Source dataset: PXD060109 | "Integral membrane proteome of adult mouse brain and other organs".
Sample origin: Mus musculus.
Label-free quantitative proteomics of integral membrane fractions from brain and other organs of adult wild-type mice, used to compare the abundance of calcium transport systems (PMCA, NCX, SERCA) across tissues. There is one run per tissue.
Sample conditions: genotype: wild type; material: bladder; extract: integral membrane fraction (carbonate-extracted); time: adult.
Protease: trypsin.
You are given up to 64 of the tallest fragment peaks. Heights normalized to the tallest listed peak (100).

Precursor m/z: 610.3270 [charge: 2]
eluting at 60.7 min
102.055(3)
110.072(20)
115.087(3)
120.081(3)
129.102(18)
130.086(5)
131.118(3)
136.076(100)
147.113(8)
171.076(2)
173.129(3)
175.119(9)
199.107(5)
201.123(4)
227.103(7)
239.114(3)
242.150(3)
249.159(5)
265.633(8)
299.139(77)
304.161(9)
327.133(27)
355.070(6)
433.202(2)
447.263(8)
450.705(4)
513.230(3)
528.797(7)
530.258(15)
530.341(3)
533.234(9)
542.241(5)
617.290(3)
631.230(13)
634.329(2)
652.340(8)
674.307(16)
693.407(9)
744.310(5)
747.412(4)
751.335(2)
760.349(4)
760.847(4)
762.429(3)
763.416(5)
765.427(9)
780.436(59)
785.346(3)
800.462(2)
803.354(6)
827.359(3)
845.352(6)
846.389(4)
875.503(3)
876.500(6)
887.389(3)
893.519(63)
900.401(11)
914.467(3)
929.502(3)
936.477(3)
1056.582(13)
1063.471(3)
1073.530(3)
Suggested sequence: YYISYRVQK (99%)
Mods: none
Formula: C58H86N14O15
Matched intensity: 62%
Cleavages seen: 6 of 8
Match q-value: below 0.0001
Protein: Uroplakin-2 (Upk2, P38575)
Residues the ladder does not order: R6-Q8
Assignments: 147.113 (y1+), 530.341 (y4+), 693.407 (y5+), 780.436 (y6+), 893.519 (y7+), 447.263 (y7++), 1056.582 (y8+), 528.797 (y8++), 327.133 (b2+), 129.102 (y1-H2O+), 130.086 (y1-NH3+), 762.429 (y6-H2O+), 763.416 (y6-NH3+), 875.503 (y7-H2O+), 876.500 (y7-NH3+), 299.139 (a2+), 173.129 (IS-CO internal), 201.123 (IS internal), 136.076 (imm. Y)
Another precursor seems to contribute: DDREDITHTYKYPEGSPEER, charge 4, m/z 610.03; its peaks: 175.119 (y1+), 304.161 (y2+), 433.202 (y3+), 530.258 (y4+), 617.290 (y5+), 631.230 (b5+), 674.307 (y6+), 744.310 (b6+), 803.354 (y7+), 900.401 (y8+), 1063.471 (y9+)